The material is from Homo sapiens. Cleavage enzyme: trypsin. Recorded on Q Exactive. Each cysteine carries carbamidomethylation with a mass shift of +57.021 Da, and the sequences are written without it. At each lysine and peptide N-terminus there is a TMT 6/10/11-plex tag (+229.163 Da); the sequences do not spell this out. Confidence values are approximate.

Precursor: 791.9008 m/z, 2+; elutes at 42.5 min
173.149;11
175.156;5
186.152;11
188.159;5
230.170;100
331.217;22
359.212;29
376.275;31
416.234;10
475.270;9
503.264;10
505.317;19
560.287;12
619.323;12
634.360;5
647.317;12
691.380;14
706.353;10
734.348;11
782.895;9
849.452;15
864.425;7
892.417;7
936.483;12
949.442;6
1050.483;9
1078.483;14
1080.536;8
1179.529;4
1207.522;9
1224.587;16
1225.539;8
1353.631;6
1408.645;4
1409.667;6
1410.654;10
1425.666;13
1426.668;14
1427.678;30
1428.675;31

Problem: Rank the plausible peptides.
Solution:
1. EGSGSSGTGEQ(deam)K (99%)

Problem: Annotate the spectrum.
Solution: [(230.170, "tag ion"), (376.275, "y1"), (359.212, "b1"), (331.217, "a1"), (505.317, "y2"), (1224.587, "y11"), (849.452, "y6"), (691.380, "y4"), (1078.483, "b10"), (619.323, "a5"), (647.317, "b5"), (560.287, "b4"), (936.483, "y7"), (734.348, "b6"), (503.264, "b3"), (416.234, "b2"), (706.353, "a6"), (475.270, "a3"), (1207.522, "b11"), (1050.483, "a10"), (782.895, "precursor-H2O 2+"), (1080.536, "y9"), (892.417, "b8"), (864.425, "a8"), (949.442, "b9"), (634.360, "y3"), (1179.529, "a11")]

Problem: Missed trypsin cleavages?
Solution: None present.

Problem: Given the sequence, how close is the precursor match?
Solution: The calculated m/z comes out at 791.9017, for an error of -1.1 ppm.

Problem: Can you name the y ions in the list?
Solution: y1, y2, y3, y4, y6, y7, y9 and y11.

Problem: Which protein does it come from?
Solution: Stress-70 protein, mitochondrial (HSPA9, P38646), residues 660 to 671.